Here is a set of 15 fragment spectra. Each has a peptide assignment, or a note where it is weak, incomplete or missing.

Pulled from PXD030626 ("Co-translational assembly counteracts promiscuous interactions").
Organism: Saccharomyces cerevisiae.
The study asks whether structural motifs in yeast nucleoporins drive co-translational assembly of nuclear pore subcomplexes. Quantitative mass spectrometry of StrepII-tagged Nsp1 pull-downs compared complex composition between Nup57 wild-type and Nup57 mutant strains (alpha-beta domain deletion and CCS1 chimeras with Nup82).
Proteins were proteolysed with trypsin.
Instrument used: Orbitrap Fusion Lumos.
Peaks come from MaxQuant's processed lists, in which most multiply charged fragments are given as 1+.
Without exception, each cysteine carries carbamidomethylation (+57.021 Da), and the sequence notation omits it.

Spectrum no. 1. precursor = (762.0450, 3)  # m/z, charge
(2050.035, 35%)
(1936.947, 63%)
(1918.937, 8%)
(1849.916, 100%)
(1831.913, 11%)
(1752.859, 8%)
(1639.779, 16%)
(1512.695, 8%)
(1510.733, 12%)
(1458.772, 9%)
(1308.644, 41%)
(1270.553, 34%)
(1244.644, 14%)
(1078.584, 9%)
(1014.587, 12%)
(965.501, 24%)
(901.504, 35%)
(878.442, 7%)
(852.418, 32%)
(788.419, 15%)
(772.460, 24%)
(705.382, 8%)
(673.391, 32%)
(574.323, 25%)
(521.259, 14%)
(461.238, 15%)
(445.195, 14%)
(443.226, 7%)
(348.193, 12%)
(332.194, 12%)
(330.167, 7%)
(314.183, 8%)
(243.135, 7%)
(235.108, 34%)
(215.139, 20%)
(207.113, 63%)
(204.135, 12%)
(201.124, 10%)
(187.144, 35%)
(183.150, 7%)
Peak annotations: LS internal = 201.124, y2 = 204.135, a2 = 207.113, LE-CO internal = 215.139, b2 = 235.108, LE internal = 243.135, y3-H2O = 314.183, y3 = 332.194, b3 = 348.193, y4-H2O = 443.226, y4 = 461.238, y5 = 574.323, y6 = 673.391, y7 = 772.460, y8 = 901.504, y9 = 1014.587, b11 = 1270.553, y13 = 1510.733, y14 = 1639.779, y15 = 1752.859, y16-H2O = 1831.913, y16 = 1849.916, y17-H2O = 1918.937, y17 = 1936.947, y18 = 2050.035
Top hit: SFLSPLETDEEIEVVIEQGK, carrying a sodium ion in place of a proton (+21.982 Da) at an undetermined site
P(correct): 0.90
Next best: none close
Observed mass: 2283.113 Da

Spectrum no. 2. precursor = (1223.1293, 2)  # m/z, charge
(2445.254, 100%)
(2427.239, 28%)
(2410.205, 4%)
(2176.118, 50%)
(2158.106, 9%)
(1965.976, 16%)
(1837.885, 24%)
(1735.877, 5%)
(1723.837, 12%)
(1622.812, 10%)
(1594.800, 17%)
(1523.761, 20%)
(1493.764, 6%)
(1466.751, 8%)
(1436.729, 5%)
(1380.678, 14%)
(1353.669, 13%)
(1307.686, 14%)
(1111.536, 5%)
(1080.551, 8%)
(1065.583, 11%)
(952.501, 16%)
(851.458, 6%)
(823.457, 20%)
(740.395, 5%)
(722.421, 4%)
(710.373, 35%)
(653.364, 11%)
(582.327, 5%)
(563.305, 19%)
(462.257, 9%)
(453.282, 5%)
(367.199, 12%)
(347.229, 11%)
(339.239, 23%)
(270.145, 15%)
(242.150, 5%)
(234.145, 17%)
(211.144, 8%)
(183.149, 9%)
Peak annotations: IP-CO internal = 183.149, IP internal = 211.144, y2 = 234.145, a2 = 242.150, b2 = 270.145, PLK internal = 339.239, y3 = 347.229, b3 = 367.199, PLKN internal = 453.282, y4 = 462.257, y5 = 563.305, PLKNE internal = 582.327, PLKNEA internal = 653.364, y6 = 710.373, b6 = 722.421, y7 = 823.457, b7 = 851.458, y8 = 952.501, y9 = 1065.583, y11 = 1307.686, b12 = 1380.678, y12 = 1436.729, b13 = 1493.764, y13 = 1523.761, y14 = 1594.800, b14 = 1622.812, y15 = 1723.837, b15 = 1735.877, y16 = 1837.885, y17 = 1965.976, y19-H2O = 2158.106, y19 = 2176.118, p = 2445.254
Top hit: (fo)-QIPLKNEASENQLEIFTDISK
P(correct): 0.85
Next best: none close
Calculated mass: 2444.2435 Da; Share of listed intensity explained: 88%; Observed mass: 2444.244 Da

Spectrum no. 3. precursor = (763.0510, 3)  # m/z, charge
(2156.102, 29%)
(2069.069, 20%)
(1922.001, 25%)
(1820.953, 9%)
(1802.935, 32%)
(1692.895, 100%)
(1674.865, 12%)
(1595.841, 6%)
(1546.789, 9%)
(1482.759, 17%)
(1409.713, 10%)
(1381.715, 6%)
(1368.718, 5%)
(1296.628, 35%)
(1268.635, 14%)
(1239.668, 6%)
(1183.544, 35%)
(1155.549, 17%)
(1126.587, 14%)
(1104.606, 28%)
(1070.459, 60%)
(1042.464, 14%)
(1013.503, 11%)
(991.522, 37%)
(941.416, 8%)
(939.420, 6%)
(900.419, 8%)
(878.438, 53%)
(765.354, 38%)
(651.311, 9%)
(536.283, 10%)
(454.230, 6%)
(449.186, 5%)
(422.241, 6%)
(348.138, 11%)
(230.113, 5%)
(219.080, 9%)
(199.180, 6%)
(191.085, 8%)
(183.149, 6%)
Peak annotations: a2 = 191.085, b2 = 219.080, TQ internal = 230.113, b3-H2O = 348.138, y3 = 422.241, b4-H2O = 449.186, y4 = 536.283, y5 = 651.311, y6 = 765.354, y7 = 878.438, y8 = 991.522, a9 = 1042.464, b9 = 1070.459, y9 = 1104.606, a10 = 1155.549, b10 = 1183.544, a11 = 1268.635, b11 = 1296.628, y11 = 1368.718, a12 = 1381.715, b12 = 1409.713, y12 = 1482.759, y13 = 1595.841, y14 = 1692.895, y15-H2O = 1802.935, y15 = 1820.953, y16 = 1922.001, y17 = 2069.069, y18 = 2156.102
Top hit: MSFTQPINEILILNDNFQK with a sodium ion in place of a proton (+21.982 Da); the site is not settled
P(correct): 0.90
Next best: none close
Observed mass: 2286.131 Da

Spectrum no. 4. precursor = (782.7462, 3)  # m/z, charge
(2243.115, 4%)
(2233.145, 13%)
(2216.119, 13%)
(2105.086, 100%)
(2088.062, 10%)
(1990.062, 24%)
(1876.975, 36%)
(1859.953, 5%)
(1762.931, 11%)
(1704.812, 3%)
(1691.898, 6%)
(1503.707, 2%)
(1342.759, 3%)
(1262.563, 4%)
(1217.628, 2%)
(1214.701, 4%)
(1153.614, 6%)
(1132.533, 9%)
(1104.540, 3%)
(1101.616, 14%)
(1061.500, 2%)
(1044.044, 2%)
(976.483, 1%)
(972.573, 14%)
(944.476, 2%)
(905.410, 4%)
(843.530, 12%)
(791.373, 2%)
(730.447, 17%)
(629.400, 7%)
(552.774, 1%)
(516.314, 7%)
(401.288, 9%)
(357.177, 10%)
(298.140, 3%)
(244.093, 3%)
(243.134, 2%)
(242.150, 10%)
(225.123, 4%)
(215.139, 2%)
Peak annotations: none
Top hit: unidentified
Observed mass: 2345.217 Da

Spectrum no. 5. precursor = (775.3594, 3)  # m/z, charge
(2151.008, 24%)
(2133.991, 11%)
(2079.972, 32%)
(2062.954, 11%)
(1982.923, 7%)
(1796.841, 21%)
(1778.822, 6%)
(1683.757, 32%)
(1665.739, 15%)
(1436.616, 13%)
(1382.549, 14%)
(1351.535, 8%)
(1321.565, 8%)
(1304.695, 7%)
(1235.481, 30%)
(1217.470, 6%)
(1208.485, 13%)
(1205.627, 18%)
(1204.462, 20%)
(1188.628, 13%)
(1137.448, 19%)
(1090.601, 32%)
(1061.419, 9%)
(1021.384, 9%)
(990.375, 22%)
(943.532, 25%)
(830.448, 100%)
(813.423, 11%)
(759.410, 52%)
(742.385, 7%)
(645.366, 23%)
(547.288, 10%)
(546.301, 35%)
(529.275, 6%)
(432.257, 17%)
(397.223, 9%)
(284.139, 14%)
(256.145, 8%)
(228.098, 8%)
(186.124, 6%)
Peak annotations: none
Top hit: unknown
Observed mass: 2323.056 Da

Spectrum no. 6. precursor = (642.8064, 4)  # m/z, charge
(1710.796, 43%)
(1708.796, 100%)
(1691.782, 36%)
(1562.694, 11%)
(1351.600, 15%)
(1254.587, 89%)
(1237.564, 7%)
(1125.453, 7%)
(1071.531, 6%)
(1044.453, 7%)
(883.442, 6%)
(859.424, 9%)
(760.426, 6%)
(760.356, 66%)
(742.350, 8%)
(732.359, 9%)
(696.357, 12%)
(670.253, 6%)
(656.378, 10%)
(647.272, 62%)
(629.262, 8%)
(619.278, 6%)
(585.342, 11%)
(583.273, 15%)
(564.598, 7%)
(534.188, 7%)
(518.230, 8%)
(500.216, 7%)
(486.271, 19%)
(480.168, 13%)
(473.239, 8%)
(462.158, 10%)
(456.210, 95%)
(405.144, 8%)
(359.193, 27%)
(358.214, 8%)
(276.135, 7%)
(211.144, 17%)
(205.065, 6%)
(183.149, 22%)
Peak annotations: PL-CO internal = 183.149, GM(ox) internal = 205.065, PL internal = 211.144, FQ internal = 276.135, PLF internal = 358.214, y3 = 359.193, GM(ox)AE internal = 405.144, y4-NH3 = 456.210, y4 = 473.239, PLFQ internal = 486.271, b5-H2O = 500.216, b5 = 518.230, b6-CH4SO = 583.273, PLFQV internal = 585.342, a6 = 619.278, b6-H2O = 629.262, b6 = 647.272, PLFQVA internal = 656.378, b7-CH4SO = 696.357, a7 = 732.359, b7-H2O = 742.350, b7 = 760.356, b8 = 859.424, y10 = 1125.453, y15-H2O = 1691.782
Top hit: IGM(ox)AEEIVPLFQVAWNDAANPDK plus an aluminium ion in place of three protons (+23.958 Da), site not determined
P(correct): 0.40
Next best: none close
Observed mass: 2567.196 Da

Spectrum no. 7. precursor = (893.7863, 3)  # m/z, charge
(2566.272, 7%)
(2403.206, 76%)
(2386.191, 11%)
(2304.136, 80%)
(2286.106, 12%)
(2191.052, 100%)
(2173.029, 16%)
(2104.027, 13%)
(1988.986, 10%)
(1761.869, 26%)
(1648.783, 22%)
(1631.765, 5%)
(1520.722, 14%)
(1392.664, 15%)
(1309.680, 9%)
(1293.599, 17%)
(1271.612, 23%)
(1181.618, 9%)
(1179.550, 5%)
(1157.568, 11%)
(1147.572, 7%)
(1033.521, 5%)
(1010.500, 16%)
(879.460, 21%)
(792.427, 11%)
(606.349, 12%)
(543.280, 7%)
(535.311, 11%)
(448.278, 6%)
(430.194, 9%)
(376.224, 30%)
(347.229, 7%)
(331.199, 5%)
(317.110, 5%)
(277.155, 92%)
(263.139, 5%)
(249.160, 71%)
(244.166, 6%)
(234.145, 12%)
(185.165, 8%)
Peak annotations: none
Top hit: not identified
Observed mass: 2678.337 Da

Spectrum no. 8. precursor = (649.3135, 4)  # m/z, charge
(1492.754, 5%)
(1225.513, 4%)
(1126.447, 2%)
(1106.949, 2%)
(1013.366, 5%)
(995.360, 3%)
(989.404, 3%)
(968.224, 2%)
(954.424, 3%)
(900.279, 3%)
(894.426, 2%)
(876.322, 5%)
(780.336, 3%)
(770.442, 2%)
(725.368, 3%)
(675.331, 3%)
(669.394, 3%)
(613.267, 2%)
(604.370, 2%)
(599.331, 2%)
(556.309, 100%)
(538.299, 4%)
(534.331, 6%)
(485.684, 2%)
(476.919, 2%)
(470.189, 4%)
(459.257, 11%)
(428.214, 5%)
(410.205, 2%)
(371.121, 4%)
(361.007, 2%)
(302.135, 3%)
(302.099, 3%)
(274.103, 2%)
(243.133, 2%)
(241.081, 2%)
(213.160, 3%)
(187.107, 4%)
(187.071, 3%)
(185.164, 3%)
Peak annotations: LV-CO internal = 185.164, GE internal = 187.071, SV internal = 187.107, LV internal = 213.160, LE internal = 243.133, a3 = 274.103, b3 = 302.099, b4-H2O = 371.121, PPSQ internal = 410.205, y4 = 459.257, b5-H2O = 470.189, y5-H2O = 538.299, y5 = 556.309, y6 = 669.394, y7 = 770.442, b9 = 900.279, b10-H2O = 995.360, b10 = 1013.366, b11 = 1126.447, b12 = 1225.513
Top hit: DGESVDASDLLVVLEEETLPPSQK + an aluminium ion in place of three protons (+23.958 Da) (site open)
P(correct): 0.40
Next best: none close
Observed mass: 2593.225 Da

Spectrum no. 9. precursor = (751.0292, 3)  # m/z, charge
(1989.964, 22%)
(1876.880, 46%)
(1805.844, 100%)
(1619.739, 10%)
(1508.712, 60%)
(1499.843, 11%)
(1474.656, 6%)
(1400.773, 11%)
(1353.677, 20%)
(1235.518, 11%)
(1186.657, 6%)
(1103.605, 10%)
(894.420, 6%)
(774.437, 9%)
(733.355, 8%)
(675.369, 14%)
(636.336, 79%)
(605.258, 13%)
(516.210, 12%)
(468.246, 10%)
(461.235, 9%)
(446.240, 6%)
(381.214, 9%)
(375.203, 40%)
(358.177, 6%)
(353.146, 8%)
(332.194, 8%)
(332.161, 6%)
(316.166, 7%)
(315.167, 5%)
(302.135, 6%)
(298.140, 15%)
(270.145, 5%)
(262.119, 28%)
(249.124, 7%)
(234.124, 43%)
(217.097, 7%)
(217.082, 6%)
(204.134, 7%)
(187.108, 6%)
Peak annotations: y2-NH3 = 187.108, y2 = 204.134, a2 = 234.124, b2 = 262.119, PAE internal = 298.140, y3-NH3 = 315.167, y3 = 332.194, b3-NH3 = 358.177, b3 = 375.203, b4 = 446.240, y4 = 461.235, y6 = 675.369, y7 = 774.437, y16-H2O 2+ = 894.420, y13 = 1508.712, y14-H2O = 1619.739, y16 = 1805.844, y17 = 1876.880, y18 = 1989.964
Top hit: NFLAPAEPDEEIEVTIEQGK, carrying a sodium ion in place of a proton (+21.982 Da) at an undetermined site
P(correct): 0.40
Next best: none close
Observed mass: 2250.066 Da

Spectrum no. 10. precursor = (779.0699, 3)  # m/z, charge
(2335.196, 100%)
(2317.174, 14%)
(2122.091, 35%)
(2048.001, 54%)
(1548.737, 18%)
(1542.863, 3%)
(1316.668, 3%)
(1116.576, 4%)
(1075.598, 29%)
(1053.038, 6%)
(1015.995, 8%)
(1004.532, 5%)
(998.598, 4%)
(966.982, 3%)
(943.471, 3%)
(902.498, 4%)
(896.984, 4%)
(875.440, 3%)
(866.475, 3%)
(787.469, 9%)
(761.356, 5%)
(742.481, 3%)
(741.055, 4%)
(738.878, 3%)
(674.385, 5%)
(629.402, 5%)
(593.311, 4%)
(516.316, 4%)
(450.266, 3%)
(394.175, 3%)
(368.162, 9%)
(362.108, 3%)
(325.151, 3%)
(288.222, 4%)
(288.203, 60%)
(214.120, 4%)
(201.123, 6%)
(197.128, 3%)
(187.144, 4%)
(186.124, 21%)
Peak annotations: none
Top hit: unknown
Observed mass: 2334.188 Da

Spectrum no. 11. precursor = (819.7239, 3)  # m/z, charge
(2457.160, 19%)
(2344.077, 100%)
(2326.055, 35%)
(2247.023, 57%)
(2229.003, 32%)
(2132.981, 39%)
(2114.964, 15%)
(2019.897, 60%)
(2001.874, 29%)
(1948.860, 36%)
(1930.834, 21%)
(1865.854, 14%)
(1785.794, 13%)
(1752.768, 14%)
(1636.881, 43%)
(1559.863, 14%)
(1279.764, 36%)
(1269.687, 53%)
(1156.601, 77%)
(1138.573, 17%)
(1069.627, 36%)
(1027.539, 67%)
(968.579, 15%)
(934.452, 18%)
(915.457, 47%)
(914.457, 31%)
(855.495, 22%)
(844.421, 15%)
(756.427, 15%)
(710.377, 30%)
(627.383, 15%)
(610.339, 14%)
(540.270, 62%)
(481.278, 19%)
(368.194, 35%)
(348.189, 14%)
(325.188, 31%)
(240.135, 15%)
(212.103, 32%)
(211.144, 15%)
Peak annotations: none
Top hit: unknown
Observed mass: 2456.150 Da

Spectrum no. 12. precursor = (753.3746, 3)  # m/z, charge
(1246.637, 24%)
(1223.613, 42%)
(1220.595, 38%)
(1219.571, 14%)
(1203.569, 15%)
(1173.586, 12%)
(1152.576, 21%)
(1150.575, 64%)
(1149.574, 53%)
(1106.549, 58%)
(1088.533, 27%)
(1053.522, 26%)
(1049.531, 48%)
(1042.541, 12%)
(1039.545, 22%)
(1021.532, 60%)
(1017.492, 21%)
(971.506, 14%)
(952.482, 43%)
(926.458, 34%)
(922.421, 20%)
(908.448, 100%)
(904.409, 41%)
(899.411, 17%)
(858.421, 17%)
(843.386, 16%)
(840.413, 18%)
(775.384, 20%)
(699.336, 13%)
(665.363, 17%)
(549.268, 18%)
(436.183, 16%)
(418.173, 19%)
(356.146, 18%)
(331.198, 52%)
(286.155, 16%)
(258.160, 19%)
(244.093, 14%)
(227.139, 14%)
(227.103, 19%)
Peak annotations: none
Top hit: none found
Observed mass: 2257.102 Da

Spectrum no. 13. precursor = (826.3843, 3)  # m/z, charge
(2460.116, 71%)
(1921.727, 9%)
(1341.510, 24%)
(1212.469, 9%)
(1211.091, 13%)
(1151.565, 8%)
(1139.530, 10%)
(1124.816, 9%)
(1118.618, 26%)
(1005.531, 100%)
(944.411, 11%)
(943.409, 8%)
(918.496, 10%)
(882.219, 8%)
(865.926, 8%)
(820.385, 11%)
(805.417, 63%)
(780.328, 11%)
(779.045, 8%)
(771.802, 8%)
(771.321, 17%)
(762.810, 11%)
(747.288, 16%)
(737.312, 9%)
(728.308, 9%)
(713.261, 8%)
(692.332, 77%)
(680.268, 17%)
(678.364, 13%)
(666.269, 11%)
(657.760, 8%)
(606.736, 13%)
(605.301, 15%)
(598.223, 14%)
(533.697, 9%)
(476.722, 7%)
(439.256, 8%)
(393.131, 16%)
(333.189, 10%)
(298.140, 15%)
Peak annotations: y3 = 333.189, y6 = 605.301, y7 = 692.332, y8 = 805.417, p-H2O 3+ = 820.385, y16 2+ = 865.926, y9 = 918.496, y10 = 1005.531, y11 = 1118.618, y21 2+ = 1139.530, b11 = 1212.469, b12-H2O = 1341.510
Top hit: QANGNFDIANEFISILSSANGTR with a calcium ion in place of two protons (+37.947 Da); the site is not settled
P(correct): 0.40
Next best: none close
Observed mass: 2476.131 Da

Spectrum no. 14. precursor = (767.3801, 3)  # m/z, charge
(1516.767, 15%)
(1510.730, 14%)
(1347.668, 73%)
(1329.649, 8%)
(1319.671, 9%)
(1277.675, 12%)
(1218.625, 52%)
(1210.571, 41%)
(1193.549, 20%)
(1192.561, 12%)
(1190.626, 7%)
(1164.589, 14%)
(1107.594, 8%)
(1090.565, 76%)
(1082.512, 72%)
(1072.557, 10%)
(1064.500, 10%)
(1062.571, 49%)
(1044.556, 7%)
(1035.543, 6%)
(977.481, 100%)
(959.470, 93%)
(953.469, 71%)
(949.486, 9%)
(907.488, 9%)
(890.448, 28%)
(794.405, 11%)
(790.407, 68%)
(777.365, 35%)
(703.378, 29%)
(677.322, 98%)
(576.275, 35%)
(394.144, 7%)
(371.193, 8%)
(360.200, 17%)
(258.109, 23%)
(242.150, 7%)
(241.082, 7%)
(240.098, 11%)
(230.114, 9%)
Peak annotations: QE-CO internal = 230.114, QE-H2O internal = 240.098, IQ internal = 242.150, QE internal = 258.109, y3 = 360.200, IQE internal = 371.193, y5 = 576.275, y6 = 677.322, b7 = 777.365, y7 = 790.407, b8 = 890.448, a9 = 949.486, y8 = 953.469, b9-H2O = 959.470, b9 = 977.481, a10 = 1062.571, y9-H2O = 1064.500, b10-H2O = 1072.557, y9 = 1082.512, b10 = 1090.565, a11 = 1190.626, y10-H2O = 1192.561, y10-NH3 = 1193.549, y10 = 1210.571, b11 = 1218.625, a12 = 1319.671, b12-H2O = 1329.649, b12 = 1347.668, b13 = 1510.730
Top hit: TGHIRD(-h2o)DISIQEYLTSEANR
P(correct): 0.35
Next best: TGHIRDD(-h2o)ISIQEYLTSEANR (0.35); T(-h2o)GHIRDDISIQEYLTSEANR (0.10)
Observed mass: 2299.118 Da

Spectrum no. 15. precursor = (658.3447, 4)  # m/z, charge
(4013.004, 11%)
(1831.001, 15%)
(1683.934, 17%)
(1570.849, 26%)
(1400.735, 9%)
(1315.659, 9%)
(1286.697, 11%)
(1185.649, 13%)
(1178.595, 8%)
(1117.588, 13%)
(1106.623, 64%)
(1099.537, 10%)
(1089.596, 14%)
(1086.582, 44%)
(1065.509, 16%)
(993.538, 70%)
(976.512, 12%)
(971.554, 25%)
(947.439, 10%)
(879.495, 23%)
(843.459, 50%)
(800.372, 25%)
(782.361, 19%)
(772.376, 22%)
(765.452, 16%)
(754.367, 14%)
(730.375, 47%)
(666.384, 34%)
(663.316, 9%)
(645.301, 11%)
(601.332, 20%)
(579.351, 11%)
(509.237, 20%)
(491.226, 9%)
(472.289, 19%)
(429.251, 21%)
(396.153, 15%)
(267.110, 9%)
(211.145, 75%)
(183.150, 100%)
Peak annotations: LP-CO internal = 183.150, LP internal = 211.145, b2 = 267.110, b3 = 396.153, y4 = 472.289, b4-H2O = 491.226, b4 = 509.237, y5 = 601.332, b6-H2O = 645.301, b6 = 663.316, y6 = 730.375, a7 = 772.376, b7-H2O = 782.361, b7 = 800.372, y7 = 843.459, b8 = 947.439, y8 = 971.554, y9 = 1086.582, b10-H2O = 1099.537, y10 = 1185.649, y11 = 1286.697, y12 = 1400.735, y14 = 1570.849, y15 = 1683.934, y16 = 1831.001
Top hit: (fo)-HTELPGHFIGLNTVDKLEESPLR
P(correct): 0.80
Next best: none close
Observed mass: 2629.350 Da